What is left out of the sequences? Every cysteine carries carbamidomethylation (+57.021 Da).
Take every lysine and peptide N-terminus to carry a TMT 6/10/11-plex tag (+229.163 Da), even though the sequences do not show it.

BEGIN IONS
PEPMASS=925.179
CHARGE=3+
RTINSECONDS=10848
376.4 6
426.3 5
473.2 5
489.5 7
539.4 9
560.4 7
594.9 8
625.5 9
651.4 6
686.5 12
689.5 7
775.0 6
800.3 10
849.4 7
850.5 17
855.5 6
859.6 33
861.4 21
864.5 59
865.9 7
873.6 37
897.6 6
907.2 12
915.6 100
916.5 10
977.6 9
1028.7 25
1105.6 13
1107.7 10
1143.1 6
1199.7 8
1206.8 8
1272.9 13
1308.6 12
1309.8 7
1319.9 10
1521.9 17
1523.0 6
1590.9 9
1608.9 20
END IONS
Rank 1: PVIFYQQTLSDSHLPEEALK
Est. probability: 99%
Monoisotopic mass: 2772.5104 Da | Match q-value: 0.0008 | Protein: Centrosome-associated protein ALMS1 (ALMS1, Q8TCU4) | Protein positions: 1671-1690 | Species: Homo sapiens | Precursor neutral mass: 2772.515 Da
Assigned peaks: 915.6: y6, 864.5: b13-H2O²⁺, 873.6: b13²⁺, 1028.7: y7, 1608.9: b12, 1521.9: b11, 1105.6: b7, 686.5: b4, 916.5: y6 isotope, 1107.7: b17²⁺, 1319.9: b9, 977.6: b6, 1590.9: b12-H2O, 539.4: b3, 1199.7: b19²⁺, 1206.8: b8, 560.4: y3, 489.5: y2, 849.4: b5, 689.5: y4, 376.4: y1, 1523.0: b11 isotope, 897.6: y6-H2O, 1143.1: b18²⁺, 426.3: b2

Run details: The sample was taken from Homo sapiens. Sample conditions: run type: fraction series; strain: Jurkat; material: cells; health: T-cell acute lymphoblastic leukemia cell line; time: 4 hours; tmt channels: vehicle (DMSO) x3, ALV1 1 µM, ALV2 1 µM; fraction: 23. Protease used: trypsin. Fragmentation by CID; spectra measured on Orbitrap Fusion Lumos. Fragment masses are of low resolution, good to about 0.5 m/z.